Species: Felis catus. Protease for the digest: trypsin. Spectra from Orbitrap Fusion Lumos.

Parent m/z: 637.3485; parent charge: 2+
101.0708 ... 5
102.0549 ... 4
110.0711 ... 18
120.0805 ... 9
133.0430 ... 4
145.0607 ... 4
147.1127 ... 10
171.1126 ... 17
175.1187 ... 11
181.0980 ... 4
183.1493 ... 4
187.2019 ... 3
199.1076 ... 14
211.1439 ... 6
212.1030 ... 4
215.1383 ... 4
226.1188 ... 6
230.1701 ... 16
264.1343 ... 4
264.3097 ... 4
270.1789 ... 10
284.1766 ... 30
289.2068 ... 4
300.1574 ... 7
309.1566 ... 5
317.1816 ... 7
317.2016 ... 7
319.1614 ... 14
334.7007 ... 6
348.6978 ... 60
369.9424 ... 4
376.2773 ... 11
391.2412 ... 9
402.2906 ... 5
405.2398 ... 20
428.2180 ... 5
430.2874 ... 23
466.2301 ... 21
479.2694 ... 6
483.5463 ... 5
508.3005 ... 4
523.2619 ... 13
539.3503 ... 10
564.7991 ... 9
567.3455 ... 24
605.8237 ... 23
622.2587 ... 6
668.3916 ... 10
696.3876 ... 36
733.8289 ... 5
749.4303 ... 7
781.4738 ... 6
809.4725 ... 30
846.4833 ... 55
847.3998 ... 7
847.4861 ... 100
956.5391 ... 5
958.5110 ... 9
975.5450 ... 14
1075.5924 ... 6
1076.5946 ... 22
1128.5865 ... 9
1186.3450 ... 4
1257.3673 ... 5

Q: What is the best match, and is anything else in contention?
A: TPTQPLLGSGFR (prob. 99%)

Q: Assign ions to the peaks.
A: imm Q = 101.0708, imm F = 120.0805, a2 = 171.1126, y1 = 175.1187, b2-18 = 181.0980, b2 = 199.1076, b3 = 300.1574, b4 = 428.2180, y5 = 523.2619, y7 = 749.4303, y8 = 846.4833, y9-18 = 956.5391, y10 = 1075.5924

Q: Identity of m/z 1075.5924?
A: You are looking at y10 at m/z 1075.5924, which corresponds to the last 10 residues (TQPLLGSGFR), charge 1+.